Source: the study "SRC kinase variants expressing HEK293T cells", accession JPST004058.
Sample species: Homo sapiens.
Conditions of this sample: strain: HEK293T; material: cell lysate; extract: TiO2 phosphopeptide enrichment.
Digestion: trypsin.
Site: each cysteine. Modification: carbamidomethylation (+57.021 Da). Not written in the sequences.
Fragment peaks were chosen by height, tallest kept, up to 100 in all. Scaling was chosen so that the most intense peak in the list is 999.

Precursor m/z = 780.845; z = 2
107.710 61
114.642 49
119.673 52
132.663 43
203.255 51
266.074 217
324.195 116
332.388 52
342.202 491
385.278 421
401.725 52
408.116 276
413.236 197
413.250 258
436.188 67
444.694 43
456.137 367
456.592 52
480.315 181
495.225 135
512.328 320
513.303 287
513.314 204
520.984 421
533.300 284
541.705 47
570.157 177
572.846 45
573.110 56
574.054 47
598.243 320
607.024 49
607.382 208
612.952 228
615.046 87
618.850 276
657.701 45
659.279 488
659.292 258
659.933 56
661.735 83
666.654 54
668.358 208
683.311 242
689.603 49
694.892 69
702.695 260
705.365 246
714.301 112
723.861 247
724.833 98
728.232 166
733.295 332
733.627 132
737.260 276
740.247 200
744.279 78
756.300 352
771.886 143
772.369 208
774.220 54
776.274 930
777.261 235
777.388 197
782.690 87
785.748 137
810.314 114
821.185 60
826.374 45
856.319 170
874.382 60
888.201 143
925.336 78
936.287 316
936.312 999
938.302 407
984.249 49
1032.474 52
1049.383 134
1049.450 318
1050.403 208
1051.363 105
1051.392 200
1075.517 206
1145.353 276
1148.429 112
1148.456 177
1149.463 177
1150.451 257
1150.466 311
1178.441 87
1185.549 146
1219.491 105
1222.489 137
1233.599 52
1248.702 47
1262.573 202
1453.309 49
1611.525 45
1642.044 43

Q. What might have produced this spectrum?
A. {"ELVAVICPY(+79.97)CEK": "secure, 99%"}

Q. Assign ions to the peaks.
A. {"y5": 776.27, "b3": 342.20, "y6": 936.29, "b6-H2O": 607.38, "b4": 413.24, "y8": 1148.46, "y8 M+1": 1149.46, "y7": 1049.38, "b3-H2O": 324.20, "y9": 1219.49, "y3": 436.19}